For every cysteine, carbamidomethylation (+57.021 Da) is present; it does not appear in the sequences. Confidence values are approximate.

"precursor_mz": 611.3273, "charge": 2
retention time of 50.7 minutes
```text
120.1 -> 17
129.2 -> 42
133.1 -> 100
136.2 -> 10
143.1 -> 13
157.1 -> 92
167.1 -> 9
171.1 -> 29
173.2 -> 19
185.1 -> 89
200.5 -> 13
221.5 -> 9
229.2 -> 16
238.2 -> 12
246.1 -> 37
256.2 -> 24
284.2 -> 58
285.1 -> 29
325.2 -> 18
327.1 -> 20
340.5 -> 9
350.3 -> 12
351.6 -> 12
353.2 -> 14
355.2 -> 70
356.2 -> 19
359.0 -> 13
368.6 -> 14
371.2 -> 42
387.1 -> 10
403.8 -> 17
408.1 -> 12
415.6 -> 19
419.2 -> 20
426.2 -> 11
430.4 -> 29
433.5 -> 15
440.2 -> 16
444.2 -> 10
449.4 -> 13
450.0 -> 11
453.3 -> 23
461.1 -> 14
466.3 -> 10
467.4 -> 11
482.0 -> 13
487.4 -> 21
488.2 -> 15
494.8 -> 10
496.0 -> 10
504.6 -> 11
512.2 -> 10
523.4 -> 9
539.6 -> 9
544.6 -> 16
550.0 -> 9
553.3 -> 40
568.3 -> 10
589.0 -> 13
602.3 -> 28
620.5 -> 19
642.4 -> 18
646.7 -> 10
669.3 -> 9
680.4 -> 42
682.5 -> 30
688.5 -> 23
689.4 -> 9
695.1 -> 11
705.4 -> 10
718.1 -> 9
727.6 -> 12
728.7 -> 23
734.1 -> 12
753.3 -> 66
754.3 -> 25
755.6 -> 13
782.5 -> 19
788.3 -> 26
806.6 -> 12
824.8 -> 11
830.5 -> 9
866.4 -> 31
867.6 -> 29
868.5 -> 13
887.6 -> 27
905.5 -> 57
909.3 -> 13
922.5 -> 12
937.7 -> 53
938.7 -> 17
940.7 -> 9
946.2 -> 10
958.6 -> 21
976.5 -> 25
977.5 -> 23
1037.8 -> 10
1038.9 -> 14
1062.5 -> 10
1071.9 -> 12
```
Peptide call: AKTEGAFTVALN
Est. probability: 99%
Alternatives: none in contention
Formula: C54H88N14O18 | Calculated monoisotopic mass: 1220.6401 Da | Intensity explained: 19% | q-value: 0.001 | Protein: Succinyl-CoA--3-ketoacid-CoA transferase (BK022_24680, A0A1S1P0B2) | Position in protein: 208-219 | Measured neutral mass: 1220.640 Da | Stretches of unproven order: A1-G5, A6-F7, T8-V9
Marked peaks:
120.1 imm. F
133.1 y1
229.2 y2-NH3
246.1 y2
284.2 b3-NH3
487.4 b5
602.3 precursor-H2O(2+)
705.4 b7
788.3 b8-H2O
905.5 b9
976.5 b10

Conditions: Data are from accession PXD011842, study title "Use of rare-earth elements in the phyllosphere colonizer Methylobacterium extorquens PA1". The sample originates from Methylorubrum extorquens PA1. The peptides come from proteins digested with trypsin. Which instrument and fragmentation? Orbitrap Fusion and HCD. MS2 resolution: low (0.5 m/z tolerance).